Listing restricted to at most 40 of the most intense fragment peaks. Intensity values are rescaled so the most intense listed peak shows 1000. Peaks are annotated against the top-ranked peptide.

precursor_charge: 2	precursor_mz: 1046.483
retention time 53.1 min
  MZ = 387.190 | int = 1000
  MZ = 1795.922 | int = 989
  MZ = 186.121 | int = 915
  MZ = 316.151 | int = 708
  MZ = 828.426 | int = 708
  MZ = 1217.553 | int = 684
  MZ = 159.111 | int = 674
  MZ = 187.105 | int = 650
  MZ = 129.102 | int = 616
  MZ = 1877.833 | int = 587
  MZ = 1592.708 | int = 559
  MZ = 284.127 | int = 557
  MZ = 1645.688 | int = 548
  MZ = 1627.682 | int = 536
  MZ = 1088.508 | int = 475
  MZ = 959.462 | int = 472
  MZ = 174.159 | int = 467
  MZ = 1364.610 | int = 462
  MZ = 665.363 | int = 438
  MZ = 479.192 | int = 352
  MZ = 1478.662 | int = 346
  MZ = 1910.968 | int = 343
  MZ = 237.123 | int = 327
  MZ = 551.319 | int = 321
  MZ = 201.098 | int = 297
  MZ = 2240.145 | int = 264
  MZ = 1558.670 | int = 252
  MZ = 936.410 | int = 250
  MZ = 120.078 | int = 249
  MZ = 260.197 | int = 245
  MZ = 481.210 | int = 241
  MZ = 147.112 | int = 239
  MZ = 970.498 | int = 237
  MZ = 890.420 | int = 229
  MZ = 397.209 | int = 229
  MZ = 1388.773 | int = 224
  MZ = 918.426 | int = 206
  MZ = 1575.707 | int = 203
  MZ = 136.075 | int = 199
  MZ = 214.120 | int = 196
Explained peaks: y1 +K at 147.112 | y2 +L at 260.197 | y4 +YQ at 551.319 | y5 +N at 665.363 | y6 +Y at 828.426 | y7 +M at 959.462 | y8 +E at 1088.508 | y9 +E at 1217.553 | y10 +F at 1364.610 | y11 +N at 1478.662 | y12 +N at 1592.708 | b2 +SV at 187.105 | b3 +E at 316.151 | b4 +A at 387.190 | y1-H2O at 129.102 | a2 at 159.111 | imm(F) at 120.078 | imm(Y) at 136.075
Proposed peptides:
  SVEAINNFEEMYNYQLK | 0.90
Modifications: none
Calculated mass: 2090.9619 Da
Bond coverage: 14 of 16
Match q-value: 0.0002

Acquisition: enzyme=trypsin.